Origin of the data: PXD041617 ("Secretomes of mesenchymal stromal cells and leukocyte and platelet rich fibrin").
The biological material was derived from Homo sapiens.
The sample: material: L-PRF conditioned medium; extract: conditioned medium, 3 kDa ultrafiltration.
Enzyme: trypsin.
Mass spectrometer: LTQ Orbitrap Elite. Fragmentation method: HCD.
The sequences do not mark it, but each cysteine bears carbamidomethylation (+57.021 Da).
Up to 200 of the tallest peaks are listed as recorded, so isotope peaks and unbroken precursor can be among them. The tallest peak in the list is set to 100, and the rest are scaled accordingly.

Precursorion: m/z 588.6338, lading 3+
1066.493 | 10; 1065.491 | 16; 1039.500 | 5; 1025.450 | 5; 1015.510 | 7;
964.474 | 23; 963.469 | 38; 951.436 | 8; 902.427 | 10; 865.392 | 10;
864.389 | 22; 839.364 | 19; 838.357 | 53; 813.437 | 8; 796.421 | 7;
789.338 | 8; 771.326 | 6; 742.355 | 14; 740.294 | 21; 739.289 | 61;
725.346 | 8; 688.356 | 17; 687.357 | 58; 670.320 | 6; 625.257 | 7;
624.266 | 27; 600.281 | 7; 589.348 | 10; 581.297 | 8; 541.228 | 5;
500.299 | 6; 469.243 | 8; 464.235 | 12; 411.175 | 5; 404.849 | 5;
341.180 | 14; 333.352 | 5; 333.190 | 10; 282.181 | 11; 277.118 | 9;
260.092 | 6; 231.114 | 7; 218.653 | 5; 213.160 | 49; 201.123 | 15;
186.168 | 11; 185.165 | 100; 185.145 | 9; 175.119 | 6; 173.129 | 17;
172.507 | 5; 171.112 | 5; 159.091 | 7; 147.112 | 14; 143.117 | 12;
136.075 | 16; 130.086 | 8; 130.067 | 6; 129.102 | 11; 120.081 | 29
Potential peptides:
  LVSLSAQNLVDCSTEK 99%
Modified residues: only the fixed ones; Precursor mass error: +1.4 ppm; Backbone bonds with an ion: 9 of 15; Residues whose order the peaks leave open: L1-V2, S3-S5, A6-Q7, S13-E15
Matched peaks:
ion	m/z
y1	147.11
y4	464.24
y5	624.27
y6	739.29
y7	838.36
y8	951.44
y9	1065.49
b2	213.16
b5	500.30
b8	813.44
y1-H2O	129.10
y1-NH3	130.09
y2-NH3^2	130.07
y7-NH3^2	411.18
b3-H2O	282.18
b8-NH3	796.42
a2	185.17
int. SL-CO	173.13
int. SL	201.12
a2 13C	186.17
y6 13C	740.29
y7 13C	839.36
y9 13C	1066.49